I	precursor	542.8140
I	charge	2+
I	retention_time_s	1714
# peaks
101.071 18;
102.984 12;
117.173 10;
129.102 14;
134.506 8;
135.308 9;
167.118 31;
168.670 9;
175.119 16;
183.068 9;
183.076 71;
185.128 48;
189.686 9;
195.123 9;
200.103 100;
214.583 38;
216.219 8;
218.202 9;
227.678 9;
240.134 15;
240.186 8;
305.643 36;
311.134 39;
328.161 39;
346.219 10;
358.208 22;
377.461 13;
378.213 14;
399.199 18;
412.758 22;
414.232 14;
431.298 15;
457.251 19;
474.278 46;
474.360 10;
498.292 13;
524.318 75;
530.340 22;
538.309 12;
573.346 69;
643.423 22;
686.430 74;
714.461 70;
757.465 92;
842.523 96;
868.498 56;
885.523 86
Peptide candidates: {"AQQALVQK[+43.0058]R": "good, 90%"}
Modifications: carbamylation on K8
Molecular formula: C45H81N17O14
Theoretical neutral mass: 1083.6149 Da
Explained intensity: 55%
Backbone bonds with an ion: 7 of 8
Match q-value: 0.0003
Precursor neutral mass: 1083.613 Da
Stretches of unproven order: A1-Q2
Annotation:
y(1) 175.119
y(2) 346.219
y(3) 474.278
y(4) 573.346
y(5) 686.430
y(6) 757.465
y(7) 885.523
b(2) 200.103
b(3) 328.161
b(4) 399.199
y(3)-NH3 457.251
y(7)-NH3 868.498
b(2)-NH3 183.076
b(3)-NH3 311.134
internal AL 185.128
immonium Q 101.071

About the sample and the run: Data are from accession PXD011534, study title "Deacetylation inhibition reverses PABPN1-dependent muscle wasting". Species sampled: Mus musculus. The sample: genotype: PABPN1 knockdown (shRNA); extract: acetyl-lysine peptide enrichment. Enzymatic digestion was performed using trypsin. The instrument used was Q Exactive.